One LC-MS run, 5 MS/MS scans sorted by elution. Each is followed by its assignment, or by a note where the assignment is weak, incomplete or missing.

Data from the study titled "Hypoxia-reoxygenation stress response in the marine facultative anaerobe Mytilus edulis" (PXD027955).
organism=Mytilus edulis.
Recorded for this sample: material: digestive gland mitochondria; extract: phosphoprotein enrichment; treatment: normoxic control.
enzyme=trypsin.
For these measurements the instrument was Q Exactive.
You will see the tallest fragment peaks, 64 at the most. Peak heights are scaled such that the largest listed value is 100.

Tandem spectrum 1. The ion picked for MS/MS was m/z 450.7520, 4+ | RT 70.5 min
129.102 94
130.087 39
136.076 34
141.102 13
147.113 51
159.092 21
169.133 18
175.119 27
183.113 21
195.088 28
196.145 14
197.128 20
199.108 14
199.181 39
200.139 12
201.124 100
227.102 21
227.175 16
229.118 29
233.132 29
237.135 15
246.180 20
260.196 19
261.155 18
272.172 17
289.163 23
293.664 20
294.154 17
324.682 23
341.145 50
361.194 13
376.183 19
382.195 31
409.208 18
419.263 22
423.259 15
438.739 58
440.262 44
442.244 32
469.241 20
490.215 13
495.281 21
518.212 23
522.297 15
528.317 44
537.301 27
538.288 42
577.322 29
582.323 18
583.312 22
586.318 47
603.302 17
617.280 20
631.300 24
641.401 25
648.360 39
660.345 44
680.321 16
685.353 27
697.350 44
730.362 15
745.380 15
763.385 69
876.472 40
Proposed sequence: DLKPENILLDAHGHVK selected as M+1
Estimated confidence: 0.99
Also possible: none close
Modifications: none; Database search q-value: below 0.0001; Taxon: Mytilus edulis; Neutral mass: 1798.979 Da (M+1 peak)
Fragment assignments: 147.113 (y1); 246.180 (y2); 440.262 (y4); 577.322 (y5); 289.163 (y5^2+); 648.360 (y6); 324.682 (y6^2+); 763.385 (y7); 382.195 (y7^2+); 876.472 (y8); 438.739 (y8^2+); 495.281 (y9^2+); 229.118 (b2); 583.312 (b5); 697.350 (b6); 129.102 (y1-H2O); 130.087 (y1-NH3); 745.380 (y7-H2O); 680.321 (b6-NH3); 201.124 (a2); 294.154 (int GHV); 341.145 (int PEN); 469.241 (int KPEN)

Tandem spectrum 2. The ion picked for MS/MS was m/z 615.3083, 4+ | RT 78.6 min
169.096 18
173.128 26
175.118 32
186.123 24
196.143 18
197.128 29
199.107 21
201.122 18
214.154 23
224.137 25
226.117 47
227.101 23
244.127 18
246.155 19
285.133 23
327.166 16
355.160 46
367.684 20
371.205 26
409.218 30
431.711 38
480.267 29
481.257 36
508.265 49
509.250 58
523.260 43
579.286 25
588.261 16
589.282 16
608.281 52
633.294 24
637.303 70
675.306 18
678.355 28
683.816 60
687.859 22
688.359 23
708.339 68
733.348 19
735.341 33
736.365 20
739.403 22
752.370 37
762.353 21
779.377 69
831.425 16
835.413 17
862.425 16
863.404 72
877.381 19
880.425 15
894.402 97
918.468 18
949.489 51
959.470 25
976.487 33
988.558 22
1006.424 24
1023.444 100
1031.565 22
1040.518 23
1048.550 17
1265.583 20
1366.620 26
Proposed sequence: QLFHPEQLVTGK(cam)EDAANNYAR
Estimated confidence: 0.75
Also possible: none close
Neutral mass: 2457.204 Da
Fragment assignments: 175.118 (y1); 246.155 (y2); 409.218 (y3); 523.260 (y4); 637.303 (y5); 708.339 (y6); 779.377 (y7); 894.402 (y8); 1023.444 (y9); 1265.583 (y11); 633.294 (y11^2+); 1366.620 (y12); 683.816 (y12^2+); 733.348 (y13^2+); 752.370 (b6); 880.425 (b7); 762.353 (y7-NH3); 877.381 (y8-NH3); 1006.424 (y9-NH3); 675.306 (y12-NH3^2+); 224.137 (b2-H2O); 371.205 (b3-H2O); 508.265 (b4-H2O); 509.250 (b4-NH3); 735.341 (b6-NH3); 367.684 (b6-H2O^2+); 862.425 (b7-H2O); 863.404 (b7-NH3); 431.711 (b7-H2O^2+); 976.487 (b8-NH3); 959.470 (b17-H2O^2+); 214.154 (a2); 173.128 (int VT-CO); 199.107 (int PE-CO); 201.122 (int VT); 227.101 (int PE); 285.133 (int FH); 355.160 (int PEQ)

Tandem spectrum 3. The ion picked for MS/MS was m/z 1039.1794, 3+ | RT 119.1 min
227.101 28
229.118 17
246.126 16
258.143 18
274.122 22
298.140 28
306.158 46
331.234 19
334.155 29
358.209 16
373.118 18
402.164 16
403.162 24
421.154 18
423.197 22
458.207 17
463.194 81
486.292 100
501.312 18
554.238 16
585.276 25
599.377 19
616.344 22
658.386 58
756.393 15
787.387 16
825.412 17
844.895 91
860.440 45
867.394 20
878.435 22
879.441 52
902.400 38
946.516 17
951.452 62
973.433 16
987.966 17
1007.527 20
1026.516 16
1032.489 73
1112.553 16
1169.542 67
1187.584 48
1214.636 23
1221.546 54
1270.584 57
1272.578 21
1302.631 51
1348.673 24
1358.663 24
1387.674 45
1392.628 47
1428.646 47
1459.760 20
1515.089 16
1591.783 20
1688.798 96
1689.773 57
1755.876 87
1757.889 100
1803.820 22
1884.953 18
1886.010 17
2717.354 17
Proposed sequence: AGISGEQLSIC(cam)LEPEAASLYC(cam)QHLPIEK selected as M+2
Estimated confidence: 0.60
Also possible: none close
Neutral mass: 3114.516 Da (M+2 peak)
Fragment assignments: 486.292 (y4); 599.377 (y5); 1187.584 (y9); 1755.876 (y15); 878.435 (y15^2+); 756.393 (b8); 1358.663 (b13); 258.143 (y2-H2O); 825.412 (b9-H2O)

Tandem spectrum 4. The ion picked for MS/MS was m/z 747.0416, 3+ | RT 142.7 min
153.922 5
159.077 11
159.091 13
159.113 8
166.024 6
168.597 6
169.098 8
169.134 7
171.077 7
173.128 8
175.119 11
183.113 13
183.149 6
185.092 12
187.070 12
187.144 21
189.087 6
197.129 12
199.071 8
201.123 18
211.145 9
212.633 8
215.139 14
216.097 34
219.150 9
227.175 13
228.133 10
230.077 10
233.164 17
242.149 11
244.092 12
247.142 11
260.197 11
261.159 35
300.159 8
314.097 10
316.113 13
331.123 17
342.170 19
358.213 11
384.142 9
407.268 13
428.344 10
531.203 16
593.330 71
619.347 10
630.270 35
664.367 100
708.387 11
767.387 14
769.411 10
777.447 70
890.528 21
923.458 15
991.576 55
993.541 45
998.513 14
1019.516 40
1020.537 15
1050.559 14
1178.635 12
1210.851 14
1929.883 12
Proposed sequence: SQDAEVGDGTTSVTLLAGEFLK selected as M+1
Estimated confidence: 0.99
Also possible: none close
Modifications: none; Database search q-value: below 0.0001; Neutral mass: 2238.103 Da (M+1 peak)
Fragment assignments: 260.197 (y2); 407.268 (y3); 593.330 (y5); 664.367 (y6); 777.447 (y7); 890.528 (y8); 991.576 (y9); 216.097 (b2); 331.123 (b3); 531.203 (b5); 630.270 (b6); 199.071 (b2-NH3); 314.097 (b3-NH3); 159.077 (int GT); 171.077 (int TS-H2O); 173.128 (int VT-CO); 183.113 (int VT-H2O); 187.070 (int DA); 187.144 (int TL-CO); 189.087 (int TS); 197.129 (int TL-H2O); 201.123 (int VT); 215.139 (int TL); 227.175 (int LL); 230.077 (int GDG); 233.164 (int FL-CO); 242.149 (int LAG); 244.092 (int QD); 261.159 (int FL); 316.113 (int DAE)

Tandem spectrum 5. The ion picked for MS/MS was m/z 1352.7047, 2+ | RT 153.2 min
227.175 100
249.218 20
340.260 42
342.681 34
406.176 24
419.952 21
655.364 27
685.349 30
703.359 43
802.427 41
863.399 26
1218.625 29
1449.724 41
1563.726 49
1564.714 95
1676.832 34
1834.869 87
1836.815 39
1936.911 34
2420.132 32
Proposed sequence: ILLLDEATSALDTESESIVQEALDK selected as M+1
Estimated confidence: 0.90
Also possible: none close
Modifications: none; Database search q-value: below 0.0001; Taxon: Mytilus edulis; Neutral mass: 2703.395 Da (M+1 peak)
Fragment assignments: 703.359 (y6); 802.427 (y7); 1218.625 (y11); 1563.726 (y14); 1676.832 (y15); 1834.869 (y17); 227.175 (b2); 340.260 (b3); 685.349 (y6-H2O)